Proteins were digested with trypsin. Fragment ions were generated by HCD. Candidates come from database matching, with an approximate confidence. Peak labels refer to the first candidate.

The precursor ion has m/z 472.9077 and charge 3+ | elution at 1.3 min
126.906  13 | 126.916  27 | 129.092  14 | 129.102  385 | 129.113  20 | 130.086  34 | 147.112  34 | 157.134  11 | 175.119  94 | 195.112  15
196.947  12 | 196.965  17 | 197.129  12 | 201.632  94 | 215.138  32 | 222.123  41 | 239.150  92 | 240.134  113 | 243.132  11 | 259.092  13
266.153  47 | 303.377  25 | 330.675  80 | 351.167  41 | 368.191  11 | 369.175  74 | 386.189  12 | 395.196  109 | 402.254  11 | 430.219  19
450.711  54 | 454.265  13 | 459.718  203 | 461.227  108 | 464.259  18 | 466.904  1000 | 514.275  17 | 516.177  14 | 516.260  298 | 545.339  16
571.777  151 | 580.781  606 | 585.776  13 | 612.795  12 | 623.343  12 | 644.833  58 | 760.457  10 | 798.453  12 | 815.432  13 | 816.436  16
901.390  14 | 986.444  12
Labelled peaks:
- 175.119: y1+
- 402.254: y3+
- 201.632: y3++
- 266.153: y4++
- 330.675: y5++
- 395.196: y6++
- 459.718: y7++
- 516.260: y8++
- 580.781: y9++
- 644.833: y10++
- 430.219: y10+++
- 514.275: y4-NH3+
- 386.189: y6-H2O++
- 450.711: y7-H2O++
- 571.777: y9-H2O++
- 239.150: b2-H2O+
- 240.134: b2-NH3+
- 368.191: b3-H2O+
- 369.175: b3-NH3+
- 612.795: b10-H2O++
- 466.904: parent-H2O+++
- 215.138: int EI-CO
- 243.132: int EI
- 259.092: int EE
- 129.113: imm(R)
Sequences that fit:
- QKEIEEEEARR	confident
Calculated monoisotopic mass: 1415.7005 Da
Error: +0.6 ppm
Explained intensity: 77%
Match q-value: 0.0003
Stretches of unproven order: A9-R10